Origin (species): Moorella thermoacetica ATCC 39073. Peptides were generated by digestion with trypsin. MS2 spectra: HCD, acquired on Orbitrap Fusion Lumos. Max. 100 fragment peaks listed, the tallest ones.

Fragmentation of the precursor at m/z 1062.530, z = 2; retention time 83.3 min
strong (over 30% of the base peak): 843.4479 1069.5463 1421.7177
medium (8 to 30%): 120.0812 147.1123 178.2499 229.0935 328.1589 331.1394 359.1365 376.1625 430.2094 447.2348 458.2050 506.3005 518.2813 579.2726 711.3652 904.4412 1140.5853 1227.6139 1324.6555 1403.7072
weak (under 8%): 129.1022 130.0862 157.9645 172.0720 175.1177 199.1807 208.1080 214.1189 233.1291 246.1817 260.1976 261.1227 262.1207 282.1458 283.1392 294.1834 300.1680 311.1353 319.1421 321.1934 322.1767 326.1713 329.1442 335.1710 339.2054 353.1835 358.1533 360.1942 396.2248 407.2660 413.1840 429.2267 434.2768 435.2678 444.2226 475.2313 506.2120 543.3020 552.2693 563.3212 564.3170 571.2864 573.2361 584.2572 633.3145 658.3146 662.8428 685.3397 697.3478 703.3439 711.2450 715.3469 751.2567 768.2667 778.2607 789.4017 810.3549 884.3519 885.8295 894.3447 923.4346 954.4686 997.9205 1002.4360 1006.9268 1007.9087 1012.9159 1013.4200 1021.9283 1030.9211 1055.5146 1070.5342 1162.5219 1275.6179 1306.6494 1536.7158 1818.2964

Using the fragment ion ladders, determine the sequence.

Precursor m/z 1062.530 at 2+ works out to 2123.045 Da neutral mass.

y ladder as read from the C-terminus, with water plus a proton (19.018) as the base:
y1 147.1123: +128.0945 = K
y2 260.1976: +113.0853 = L/I
y4 518.2813: +258.0837 = possibly E + E
y5 633.3145: +115.0332 = D
y7 843.4479: +210.1334 = a gap that could be L/I + P
y9 1069.5463: +226.0984 = a gap that could be E + P
y10 1140.5853: +71.0390 = A
y11 1227.6139: +87.0286 = S
y12 1324.6555: +97.0416 = P
y13 1421.7177: +97.0622 = P
Beyond the last y ion, up to the whole peptide (MH+): 702.34 = unidentified residues

Series: b; read from: N-terminus; start: a proton (1.007):
b2 262.1207: +261.1134 = a gap that could be F + N
b3 319.1421: +57.0214 = G
b4 376.1625: +57.0204 = G
b5 475.2313: +99.0688 = V
b7 703.3439: +228.1126 = a gap that could be D + L/I, or E + V, or M + P
b(n) 1055.5146: +352.1707 = unidentified residues

So far the sequence reads <gap 261.1134>GGV<gap 228.1126>PPSA<gap 226.0984><gap 210.1334>D<gap 258.0837>LK, with masses in place of the unread parts. L is written for L/I.

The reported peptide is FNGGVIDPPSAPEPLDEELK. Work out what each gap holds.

261.1134: FN, 261.111 by calculation
228.1126: ID, 228.111 by calculation
226.0984: PE, 226.095 by calculation
210.1334: PL, 210.137 by calculation
258.0837: EE, 258.085 by calculation
The whole peptide comes to 2123.042 Da, against 2123.045 measured.

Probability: 0.99
Fragment annotation: 120.0812 is F immonium, 129.1022 is y1-H2O+, 130.0862 is y1-NH3+, 147.1123 is y1+, 172.0720 is int NG, 214.1189 is int GGV, 229.0935 is int NGG, 260.1976 is y2+, 262.1207 is b2+, 282.1458 is int PPS, 319.1421 is b3+, 326.1713 is int IDP, 353.1835 is int PPSA, 358.1533 is b4-H2O+, 359.1365 is b4-NH3+, 376.1625 is b4+, 447.2348 is a5+, 458.2050 is b5-NH3+, 475.2313 is b5+, 518.2813 is y4+, 552.2693 is int PEPLD, 571.2864 is b6-NH3+, 584.2572 is int PLDEE, 633.3145 is y5+, 662.8428 is y12++, 685.3397 is b7-H2O+, 703.3439 is b7+, 711.3652 is y13++, 843.4479 is y7+, 954.4686 is y8-H2O+, 1055.5146 is b11+, 1069.5463 is y9+, 1140.5853 is y10+, 1227.6139 is y11+, 1306.6494 is y12-H2O+, 1324.6555 is y12+, 1403.7072 is y13-H2O+, 1421.7177 is y13+, 1536.7158 is y14+